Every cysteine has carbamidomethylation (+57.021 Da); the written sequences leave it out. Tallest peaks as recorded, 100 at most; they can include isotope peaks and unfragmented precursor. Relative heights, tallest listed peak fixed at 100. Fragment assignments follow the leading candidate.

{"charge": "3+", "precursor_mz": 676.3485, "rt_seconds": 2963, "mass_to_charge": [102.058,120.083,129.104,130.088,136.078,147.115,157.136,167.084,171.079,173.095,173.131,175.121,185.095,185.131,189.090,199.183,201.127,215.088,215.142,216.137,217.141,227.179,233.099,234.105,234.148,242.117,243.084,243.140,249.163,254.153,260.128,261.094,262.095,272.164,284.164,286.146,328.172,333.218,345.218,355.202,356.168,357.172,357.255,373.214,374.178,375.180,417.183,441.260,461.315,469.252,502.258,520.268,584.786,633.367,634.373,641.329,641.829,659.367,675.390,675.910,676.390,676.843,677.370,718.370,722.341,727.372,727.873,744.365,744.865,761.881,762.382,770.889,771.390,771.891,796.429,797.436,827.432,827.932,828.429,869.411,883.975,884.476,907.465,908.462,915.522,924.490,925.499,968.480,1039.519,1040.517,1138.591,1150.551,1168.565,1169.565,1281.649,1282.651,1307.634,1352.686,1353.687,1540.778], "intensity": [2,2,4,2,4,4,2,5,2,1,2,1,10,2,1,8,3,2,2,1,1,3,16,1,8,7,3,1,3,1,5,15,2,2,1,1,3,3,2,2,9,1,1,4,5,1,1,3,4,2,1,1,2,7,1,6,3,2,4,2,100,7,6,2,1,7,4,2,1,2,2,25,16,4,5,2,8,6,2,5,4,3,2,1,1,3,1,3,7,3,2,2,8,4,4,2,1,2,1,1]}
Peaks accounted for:
  147.12 y1
  234.15 y2
  333.22 y3
  461.32 y4
  633.37 y6
  796.43 y7
  924.49 y8
  1039.52 y9
  520.27 y9²⁺
  1168.57 y10
  584.79 y10²⁺
  1281.65 y11
  641.33 y11²⁺
  1352.69 y12
  727.37 y13²⁺
  1540.78 y14
  770.89 y14²⁺
  827.43 y15²⁺
  883.98 y16²⁺
  261.09 b2
  374.18 b3
  129.10 y1-H2O
  130.09 y1-NH3
  216.14 y2-H2O
  907.47 y8-NH3
  1150.55 y10-H2O
  718.37 y13-H2O²⁺
  761.88 y14-H2O²⁺
  243.08 b2-H2O
  356.17 b3-H2O
  469.25 b4-H2O
  102.06 a1
  233.10 a2
  157.14 int. AL-CO
  171.08 int. ST-H2O
  173.10 int. TA
  173.13 int. IS-CO
  185.13 int. AL
  189.09 int. ST
  199.18 int. LI-CO
  201.13 int. IS
  227.18 int. LI
  242.12 int. STA-H2O
  260.13 int. STA
  373.21 int. ISTA
  136.08 imm. Y
  262.10 b2+i
  357.17 b3-H2O+i
  375.18 b3+i
  634.37 y6+i
  641.83 y11²⁺+i
  727.87 y13²⁺+i
  762.38 y14-H2O²⁺+i
  771.39 y14²⁺+i
  771.89 y14²⁺+2i
  797.44 y7+i
  827.93 y15²⁺+i
  828.43 y15²⁺+2i
  884.48 y16²⁺+i
  908.46 y8-NH3+i
  925.50 y8+i
  1040.52 y9+i
  1169.57 y10+i
  1282.65 y11+i
  1353.69 y12+i
Assignment: EMLISTALEDQYGDKVSK
Posterior probability: 0.99
Modifications: none
Chemical formula: C87H143N21O32S
Precursor error: +15.2 ppm
Species: Carnobacterium divergens
Residues the ladder does not order: E1-M2, G13-D14
Further peaks fit a co-eluting peptide: LTGLVFDETTTR (2+), giving y1 175.12, b2 215.14, b3 272.16, y6 722.34, y7 869.41, y8 968.48, y10 1138.59

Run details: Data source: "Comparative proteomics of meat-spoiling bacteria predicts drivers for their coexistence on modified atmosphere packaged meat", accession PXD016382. The sample: material: bacterial cells; medium: meat simulation medium; time: exponential growth phase. Digested with trypsin. Fragment spectra were generated by HCD and measured on Q Exactive HF-X.